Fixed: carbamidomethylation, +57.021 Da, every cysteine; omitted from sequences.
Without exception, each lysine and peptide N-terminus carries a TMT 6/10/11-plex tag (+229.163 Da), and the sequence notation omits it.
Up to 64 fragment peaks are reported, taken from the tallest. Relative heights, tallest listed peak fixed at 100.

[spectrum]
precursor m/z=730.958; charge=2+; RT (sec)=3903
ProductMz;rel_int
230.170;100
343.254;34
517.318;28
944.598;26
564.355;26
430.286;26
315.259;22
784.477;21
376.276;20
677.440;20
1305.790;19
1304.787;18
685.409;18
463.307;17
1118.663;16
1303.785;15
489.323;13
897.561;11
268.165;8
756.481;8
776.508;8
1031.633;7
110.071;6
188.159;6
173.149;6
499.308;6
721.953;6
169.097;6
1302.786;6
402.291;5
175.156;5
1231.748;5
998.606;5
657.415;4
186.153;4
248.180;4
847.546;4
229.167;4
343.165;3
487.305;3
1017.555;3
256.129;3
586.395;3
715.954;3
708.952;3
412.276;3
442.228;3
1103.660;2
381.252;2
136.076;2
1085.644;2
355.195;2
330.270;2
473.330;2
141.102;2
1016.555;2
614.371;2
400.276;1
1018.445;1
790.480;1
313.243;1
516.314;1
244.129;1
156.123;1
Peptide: LSSPAVITSK
How sure: very high
Mods: only the fixed ones | Molecular formula: C60[13C]8H119N13[15N]2O19 | Calculated mass: 1459.9016 Da | Share of listed intensity explained: 78% | Cleavages seen: 9 of 9 | Protein: Plasminogen (PLG, P80009) | Precursor neutral mass: 1459.901 Da
Labelled peaks:
- 141.102: internal-PA-CO
- 169.097: internal-PA
- 230.170: tag ion
- 256.129: internal-SPA
- 268.165: internal-PAV
- 315.259: a1
- 343.254: b1
- 355.195: internal-SPAV
- 376.276: y1
- 381.252: internal-PAVI
- 402.291: a2
- 412.276: b2-H2O
- 430.286: b2
- 463.307: y2
- 489.323: a3
- 499.308: b3-H2O
- 516.314: y8++
- 517.318: b3
- 564.355: y3
- 614.371: b4
- 657.415: a5
- 677.440: y4
- 685.409: b5
- 721.953: prec-H2O++
- 756.481: a6
- 776.508: y5
- 784.477: b6
- 847.546: y6
- 897.561: b7
- 944.598: y7
- 998.606: b8
- 1031.633: y8
- 1085.644: b9
- 1118.663: y9

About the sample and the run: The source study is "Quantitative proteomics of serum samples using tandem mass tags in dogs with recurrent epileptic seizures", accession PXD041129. Sample organism: Canis lupus. Sample conditions: material: serum. The protein sample was treated with trypsin for digestion. Run on Q Exactive.